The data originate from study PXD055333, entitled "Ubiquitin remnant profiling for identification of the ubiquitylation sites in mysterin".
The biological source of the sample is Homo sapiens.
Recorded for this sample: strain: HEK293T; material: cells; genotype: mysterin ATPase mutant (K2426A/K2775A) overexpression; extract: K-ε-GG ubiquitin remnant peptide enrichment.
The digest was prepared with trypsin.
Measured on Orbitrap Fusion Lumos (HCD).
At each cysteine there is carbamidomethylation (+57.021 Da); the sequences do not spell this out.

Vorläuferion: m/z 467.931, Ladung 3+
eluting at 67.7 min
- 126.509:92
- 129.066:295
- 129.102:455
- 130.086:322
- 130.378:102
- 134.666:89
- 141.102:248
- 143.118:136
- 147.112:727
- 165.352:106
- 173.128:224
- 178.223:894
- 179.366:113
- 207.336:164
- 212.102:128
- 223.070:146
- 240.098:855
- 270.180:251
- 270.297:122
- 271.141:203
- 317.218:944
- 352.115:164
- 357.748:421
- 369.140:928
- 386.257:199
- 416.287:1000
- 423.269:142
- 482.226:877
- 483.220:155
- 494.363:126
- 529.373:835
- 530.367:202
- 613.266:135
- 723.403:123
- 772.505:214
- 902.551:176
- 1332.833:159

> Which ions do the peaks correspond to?
129.102 y1-H2O
130.086 y1-NH3
147.112 y1
240.098 b2-H2O
270.180 internal IVG
317.218 y3
369.140 b3-H2O
386.257 y6++
416.287 y4
482.226 b4-H2O
529.373 y5
613.266 b5-H2O
902.551 y7

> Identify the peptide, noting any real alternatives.
EQELMK[GG]IVGIK, very high, 99%

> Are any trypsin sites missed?
No missed cleavages.

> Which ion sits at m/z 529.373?
m/z 529.373 represents y5, namely the last 5 residues (IVGIK), charge 1+.

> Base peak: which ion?
The signal at m/z 416.287 corresponds to y4, namely the last 4 residues (VGIK), charge 1+.